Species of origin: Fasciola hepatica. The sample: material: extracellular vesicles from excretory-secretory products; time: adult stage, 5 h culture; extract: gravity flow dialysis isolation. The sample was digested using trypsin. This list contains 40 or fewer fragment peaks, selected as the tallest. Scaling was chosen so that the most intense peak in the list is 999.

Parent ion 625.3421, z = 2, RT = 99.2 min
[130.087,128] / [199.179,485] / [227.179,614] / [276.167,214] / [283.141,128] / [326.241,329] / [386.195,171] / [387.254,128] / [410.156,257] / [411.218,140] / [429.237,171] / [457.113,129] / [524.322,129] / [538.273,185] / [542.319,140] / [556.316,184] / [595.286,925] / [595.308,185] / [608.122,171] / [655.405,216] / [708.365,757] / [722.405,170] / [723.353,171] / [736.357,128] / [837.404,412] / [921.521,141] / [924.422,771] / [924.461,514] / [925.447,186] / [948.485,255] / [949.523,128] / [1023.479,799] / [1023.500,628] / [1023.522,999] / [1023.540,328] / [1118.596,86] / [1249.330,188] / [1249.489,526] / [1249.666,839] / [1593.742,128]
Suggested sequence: LIVSELGFDTR 99%
Modifications: none; Formula: C56H92N14O18; Precursor error: -1.4 ppm; Bonds covered: 6 of 10; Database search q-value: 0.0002; Protein: 6-phosphofructokinase (D915_000011, A0A4E0RL35); Organism: Fasciola hepatica; Measured neutral mass: 1248.670 Da; Residues the ladder does not order: G7-D9, T10-R11
Interpreted peaks: 595.286 [y5]; 708.365 [y6]; 1023.500 [y9]; 227.179 [b2]; 199.179 [a2]; 837.404 [y7]; 326.241 [b3]; 655.405 [b6]; 276.167 [y2]; 429.237 [IVSE internal]; 542.319 [b5]; 1118.596 [y10-H2O]